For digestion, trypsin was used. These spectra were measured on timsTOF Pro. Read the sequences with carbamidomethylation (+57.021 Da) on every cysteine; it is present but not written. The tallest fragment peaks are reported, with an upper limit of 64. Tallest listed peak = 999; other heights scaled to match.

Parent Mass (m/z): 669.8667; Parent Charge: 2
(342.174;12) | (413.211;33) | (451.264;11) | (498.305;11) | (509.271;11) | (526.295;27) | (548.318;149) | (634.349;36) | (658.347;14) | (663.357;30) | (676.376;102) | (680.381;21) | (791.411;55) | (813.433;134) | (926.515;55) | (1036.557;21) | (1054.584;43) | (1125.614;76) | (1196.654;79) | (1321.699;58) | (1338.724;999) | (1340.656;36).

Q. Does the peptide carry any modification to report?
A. No, there is none to report.

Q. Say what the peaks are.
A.
- prec+, 1338.724
- y4+, 548.318
- y6+, 813.433
- y5+, 676.376
- y10+, 1196.654
- y9+, 1125.614
- b8+, 791.411
- y7+, 926.515
- y8+, 1054.584
- y11++, 634.349
- b5+, 413.211
- b7+, 663.357
- b6+, 526.295
- internal AAAQ, 342.174
- a6+, 498.305
- b6-NH3+, 509.271
- y3+, 451.264

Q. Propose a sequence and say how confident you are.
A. AAAAQLHQPLYR (confidence 99%)

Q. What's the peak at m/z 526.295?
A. What appears at m/z 526.295 is b6+, namely the first 6 residues (AAAAQL), charge 1+.

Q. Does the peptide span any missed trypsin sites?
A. It has none.

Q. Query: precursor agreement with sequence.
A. Error -1.2 ppm vs. calculated m/z 669.8675.